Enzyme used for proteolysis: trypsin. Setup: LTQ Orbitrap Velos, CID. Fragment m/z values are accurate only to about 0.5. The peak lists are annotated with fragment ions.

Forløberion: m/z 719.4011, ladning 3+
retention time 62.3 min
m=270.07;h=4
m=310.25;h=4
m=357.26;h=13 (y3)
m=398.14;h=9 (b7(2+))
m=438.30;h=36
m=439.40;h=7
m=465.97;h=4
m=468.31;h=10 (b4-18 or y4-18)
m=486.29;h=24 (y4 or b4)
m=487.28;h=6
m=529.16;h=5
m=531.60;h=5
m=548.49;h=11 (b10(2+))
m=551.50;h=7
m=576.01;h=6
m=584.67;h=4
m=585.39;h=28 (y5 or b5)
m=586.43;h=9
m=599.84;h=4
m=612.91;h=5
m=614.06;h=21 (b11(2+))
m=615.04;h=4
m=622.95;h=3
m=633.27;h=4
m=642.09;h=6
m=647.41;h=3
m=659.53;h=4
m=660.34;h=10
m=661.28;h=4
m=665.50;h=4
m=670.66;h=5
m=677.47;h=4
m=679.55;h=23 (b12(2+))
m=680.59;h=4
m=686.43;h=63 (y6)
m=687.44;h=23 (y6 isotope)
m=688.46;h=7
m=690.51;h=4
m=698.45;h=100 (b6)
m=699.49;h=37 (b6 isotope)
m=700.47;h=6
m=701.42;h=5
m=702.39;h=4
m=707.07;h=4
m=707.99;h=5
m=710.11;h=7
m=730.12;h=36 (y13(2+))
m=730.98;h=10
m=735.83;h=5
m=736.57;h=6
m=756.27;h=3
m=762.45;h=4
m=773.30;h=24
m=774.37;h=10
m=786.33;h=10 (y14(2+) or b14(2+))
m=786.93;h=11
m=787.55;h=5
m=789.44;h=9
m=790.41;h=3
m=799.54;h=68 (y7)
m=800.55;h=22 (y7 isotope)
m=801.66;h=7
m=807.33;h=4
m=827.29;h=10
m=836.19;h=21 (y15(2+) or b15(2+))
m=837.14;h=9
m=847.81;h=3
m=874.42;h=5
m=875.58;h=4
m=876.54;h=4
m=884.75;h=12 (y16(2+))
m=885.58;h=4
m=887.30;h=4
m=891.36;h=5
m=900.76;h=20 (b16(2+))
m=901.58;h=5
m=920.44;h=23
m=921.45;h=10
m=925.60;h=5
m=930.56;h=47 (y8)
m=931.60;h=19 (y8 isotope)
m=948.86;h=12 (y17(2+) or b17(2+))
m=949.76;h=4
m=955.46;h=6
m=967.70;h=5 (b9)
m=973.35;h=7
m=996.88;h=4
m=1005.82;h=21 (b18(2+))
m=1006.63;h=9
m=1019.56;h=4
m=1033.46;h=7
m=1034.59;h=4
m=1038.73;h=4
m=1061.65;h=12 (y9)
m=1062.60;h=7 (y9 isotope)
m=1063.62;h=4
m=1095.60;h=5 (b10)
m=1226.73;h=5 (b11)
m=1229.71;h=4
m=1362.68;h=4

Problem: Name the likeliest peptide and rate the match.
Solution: FLKPVIPGDQMMITVEPIK
Est. probability: 0.99

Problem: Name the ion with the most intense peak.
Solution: m/z: 698.45 | Ion: b6 | Description: the first 6 residues (FLKPVI), charge 1+